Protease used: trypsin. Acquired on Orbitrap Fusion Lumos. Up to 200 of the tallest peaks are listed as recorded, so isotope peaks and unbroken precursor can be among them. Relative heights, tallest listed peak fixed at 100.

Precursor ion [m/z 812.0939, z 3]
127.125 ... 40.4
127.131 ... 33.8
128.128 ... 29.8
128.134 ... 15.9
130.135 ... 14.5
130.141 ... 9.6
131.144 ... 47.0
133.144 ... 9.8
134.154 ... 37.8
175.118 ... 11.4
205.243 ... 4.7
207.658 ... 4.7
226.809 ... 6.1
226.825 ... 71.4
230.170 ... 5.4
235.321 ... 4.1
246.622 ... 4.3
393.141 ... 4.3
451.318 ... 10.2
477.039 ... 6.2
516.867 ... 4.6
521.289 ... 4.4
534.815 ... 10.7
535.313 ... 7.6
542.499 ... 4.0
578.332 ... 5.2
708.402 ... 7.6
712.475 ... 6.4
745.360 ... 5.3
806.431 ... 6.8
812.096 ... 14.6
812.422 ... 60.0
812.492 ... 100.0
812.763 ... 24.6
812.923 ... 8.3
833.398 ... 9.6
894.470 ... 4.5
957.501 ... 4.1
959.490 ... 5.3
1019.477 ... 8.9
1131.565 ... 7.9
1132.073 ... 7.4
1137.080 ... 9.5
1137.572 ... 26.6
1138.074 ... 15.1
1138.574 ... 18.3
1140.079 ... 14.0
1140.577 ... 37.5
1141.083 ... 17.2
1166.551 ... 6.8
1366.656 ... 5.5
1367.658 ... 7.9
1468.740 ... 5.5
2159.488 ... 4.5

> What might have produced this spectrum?
#1 [+304.2071]-TDK[+304.2071]DSLFWGEQ[+0.9840]TIER [probable, 90%]

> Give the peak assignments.
reporter ion 127.125
reporter ion 127.131
reporter ion 128.128
reporter ion 128.134
reporter ion 130.135
reporter ion 130.141
reporter ion 131.144
reporter ion 133.144
reporter ion 134.154
y1 175.118
b2 521.289
b4++ 534.815
b4++ isotope 535.313
b5++ 578.332
b7++ 708.402
prec-NH3+++ 806.431
prec+++ 812.096
y7 833.398
b10++ 894.470
y13++ 957.501
y8 1019.477
y9 1166.551
y11 1366.656
y11 isotope 1367.658

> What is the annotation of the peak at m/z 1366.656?
Ion y11 is the peak at m/z 1366.656: the last 11 residues (SLFWGEQTIER), charge 1+.

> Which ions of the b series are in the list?
b2, b4, b5, b7 and b10.

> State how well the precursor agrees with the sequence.
theoretical_mz=812.0964; error=-3.0 ppm.

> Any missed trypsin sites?
1; cleavage was missed after K3.